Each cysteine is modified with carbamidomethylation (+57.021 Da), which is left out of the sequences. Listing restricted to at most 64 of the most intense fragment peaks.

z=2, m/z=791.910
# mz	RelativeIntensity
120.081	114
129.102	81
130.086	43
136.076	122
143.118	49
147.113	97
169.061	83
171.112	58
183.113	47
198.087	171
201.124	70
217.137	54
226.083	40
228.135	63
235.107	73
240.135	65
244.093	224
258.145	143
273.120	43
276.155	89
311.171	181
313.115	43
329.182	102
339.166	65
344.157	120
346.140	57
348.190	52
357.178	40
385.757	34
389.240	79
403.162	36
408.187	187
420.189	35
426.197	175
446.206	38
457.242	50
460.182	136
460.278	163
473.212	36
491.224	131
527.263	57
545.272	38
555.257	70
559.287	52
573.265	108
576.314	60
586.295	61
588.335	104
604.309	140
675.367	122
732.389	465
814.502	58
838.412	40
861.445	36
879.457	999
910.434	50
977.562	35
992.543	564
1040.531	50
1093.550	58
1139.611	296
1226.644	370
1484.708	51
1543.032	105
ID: EGGLSFIFGSQAIEK (confidence 0.99)
Mods: none
Elemental formula: C72H111N17O23
Calculated monoisotopic mass: 1581.8039 Da
Matched intensity: 70%
Backbone bonds with an ion: 12 of 14
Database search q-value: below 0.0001
Protein match: IMP dehydrogenase (FUT82_03890, A0A0B7H1R5)
Position in protein: 74-88
Fragment ions:
| m/z | ion |
|---|---|
| 120.081 | F immonium |
| 129.102 | y1-H2O |
| 130.086 | y1-NH3 |
| 143.118 | int GL-CO |
| 147.113 | y1 |
| 169.061 | b2-H2O |
| 171.112 | int GL |
| 183.113 | int LS-H2O |
| 201.124 | int LS |
| 226.083 | b3-H2O |
| 228.135 | int GGL |
| 235.107 | int SF |
| 244.093 | b3 |
| 258.145 | y2-H2O |
| 273.120 | int GSQ |
| 276.155 | y2 |
| 329.182 | a4 |
| 339.166 | b4-H2O |
| 344.157 | int GSQA |
| 348.190 | int LSF |
| 357.178 | b4 |
| 389.240 | y3 |
| 420.189 | int FGSQ |
| 426.197 | b5-H2O |
| 460.278 | y4 |
| 573.265 | b6-H2O |
| 588.335 | y5 |
| 675.367 | y6 |
| 732.389 | y7 |
| 861.445 | y8-H2O |
| 879.457 | y8 |
| 992.543 | y9 |
| 1139.611 | y10 |
| 1226.644 | y11 |

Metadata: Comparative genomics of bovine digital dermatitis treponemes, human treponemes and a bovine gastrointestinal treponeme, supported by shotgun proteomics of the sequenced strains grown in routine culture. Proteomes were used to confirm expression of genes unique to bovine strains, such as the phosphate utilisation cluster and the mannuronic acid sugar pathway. Experimental condition: organism: Treponema phagedenis; material: cell pellet. The protease used was trypsin. Tandem mass spectra were obtained on Q Exactive.